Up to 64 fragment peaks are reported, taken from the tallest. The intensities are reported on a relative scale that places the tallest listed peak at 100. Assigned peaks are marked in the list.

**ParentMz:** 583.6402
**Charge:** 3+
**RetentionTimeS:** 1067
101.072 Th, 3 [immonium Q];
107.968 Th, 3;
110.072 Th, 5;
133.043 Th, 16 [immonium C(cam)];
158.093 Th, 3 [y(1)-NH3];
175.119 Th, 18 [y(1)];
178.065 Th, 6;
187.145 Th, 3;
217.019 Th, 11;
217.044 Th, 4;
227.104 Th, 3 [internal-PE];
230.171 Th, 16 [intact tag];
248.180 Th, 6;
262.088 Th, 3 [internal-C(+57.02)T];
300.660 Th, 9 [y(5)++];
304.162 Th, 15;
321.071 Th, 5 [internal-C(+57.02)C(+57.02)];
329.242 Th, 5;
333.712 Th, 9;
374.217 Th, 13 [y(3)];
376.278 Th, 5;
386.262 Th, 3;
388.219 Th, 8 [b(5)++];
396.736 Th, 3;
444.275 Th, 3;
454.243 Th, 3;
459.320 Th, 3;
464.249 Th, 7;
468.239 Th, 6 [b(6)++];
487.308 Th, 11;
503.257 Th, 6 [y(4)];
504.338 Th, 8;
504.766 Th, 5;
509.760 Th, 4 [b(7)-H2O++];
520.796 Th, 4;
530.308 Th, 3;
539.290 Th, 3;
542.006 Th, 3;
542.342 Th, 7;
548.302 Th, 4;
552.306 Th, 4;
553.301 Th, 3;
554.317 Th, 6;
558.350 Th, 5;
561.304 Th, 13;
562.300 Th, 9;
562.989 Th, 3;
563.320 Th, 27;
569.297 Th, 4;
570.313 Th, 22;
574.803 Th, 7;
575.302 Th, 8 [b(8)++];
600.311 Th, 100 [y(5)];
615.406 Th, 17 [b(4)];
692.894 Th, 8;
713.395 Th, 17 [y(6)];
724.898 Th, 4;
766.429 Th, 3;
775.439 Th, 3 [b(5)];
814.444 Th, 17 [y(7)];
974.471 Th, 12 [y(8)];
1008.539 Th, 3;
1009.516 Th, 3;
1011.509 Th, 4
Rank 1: VGTK(+229.16)C(+57.02)C(+57.02)TLPEAQR
Probability correct: 99%
Alternatives: nothing close
Calculated mass: 1747.8912 Da | Error: +4.3 ppm | Explained intensity: 52% | Backbone bonds with an ion: 8 of 12 | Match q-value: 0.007 | Protein match: Albumin (Alb, P02770) | Protein positions: 457-469 | Protein's organism: Rattus norvegicus | Measured neutral mass: 1747.899 Da | Residues whose order the peaks leave open: V1-K4, A11-Q12

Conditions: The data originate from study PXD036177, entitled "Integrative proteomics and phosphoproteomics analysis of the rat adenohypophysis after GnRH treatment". Taxon: Rattus norvegicus. Sample details: material: adenohypophysis; multiplexed conditions: negative control and GnRH (gonadorelin) treated. Digestion of the proteins employed trypsin. The instrument in this experiment was Q Exactive HF; ions were fragmented by HCD.